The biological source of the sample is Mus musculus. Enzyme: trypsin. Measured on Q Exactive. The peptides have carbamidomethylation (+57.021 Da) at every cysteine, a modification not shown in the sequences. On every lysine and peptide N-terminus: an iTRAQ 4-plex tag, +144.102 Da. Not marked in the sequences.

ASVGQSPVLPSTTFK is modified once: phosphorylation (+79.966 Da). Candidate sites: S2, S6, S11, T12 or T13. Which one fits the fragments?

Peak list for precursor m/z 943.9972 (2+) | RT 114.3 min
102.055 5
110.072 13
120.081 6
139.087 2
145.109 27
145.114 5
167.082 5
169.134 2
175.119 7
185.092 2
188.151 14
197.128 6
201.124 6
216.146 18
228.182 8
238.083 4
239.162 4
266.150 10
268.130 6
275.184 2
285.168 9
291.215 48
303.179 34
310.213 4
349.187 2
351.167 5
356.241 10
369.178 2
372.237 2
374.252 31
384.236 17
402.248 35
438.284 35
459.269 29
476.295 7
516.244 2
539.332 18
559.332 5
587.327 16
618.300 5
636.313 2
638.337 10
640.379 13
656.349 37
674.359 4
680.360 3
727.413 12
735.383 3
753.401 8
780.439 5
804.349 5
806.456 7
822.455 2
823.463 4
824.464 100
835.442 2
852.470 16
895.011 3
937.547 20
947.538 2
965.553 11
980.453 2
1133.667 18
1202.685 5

When tested against b2 at 303.179, b3 at 402.248 and b4 at 459.269, the placement at S6 holds and the placement at S2 does not. The ion evidence from y6 at 824.464, y7 at 937.547 and y9 at 1133.667 matches a modified S6 and not a modification on S11. Localization to S6 is in line with y6 at 824.464, y7 at 937.547 and y9 at 1133.667; localization to T12 is not. Site = S6; peptide = ASVGQS(ph)PVLPSTTFK.

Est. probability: 99%
Labelled peaks: y1 +K 291.215; y2 +F 438.284; y3 +T 539.332; y4 +T 640.379; y5 +S 727.413; y6 +P 824.464; y7 +L 937.547; y9 +PV 1133.667; b1 +A 216.146; b2 +S 303.179; b3 +V 402.248; b4 +G 459.269; b5 +Q 587.327; y6-H2O 806.456; y10-H3PO4 1202.685; b2-H2O 285.168; b3-H2O 384.236; b6-H3PO4 656.349; b7-H3PO4 753.401; b8-H3PO4 852.470; b9-H3PO4 965.553; a1 188.151; a2 275.184; a3 374.252; a5 559.332; prec-H3PO4^2 895.011; int. PS-H2O 167.082; int. PV-CO 169.134; int. PS 185.092; int. PV 197.128; int. PVL 310.213; immonium F 120.081; whole tag 145.109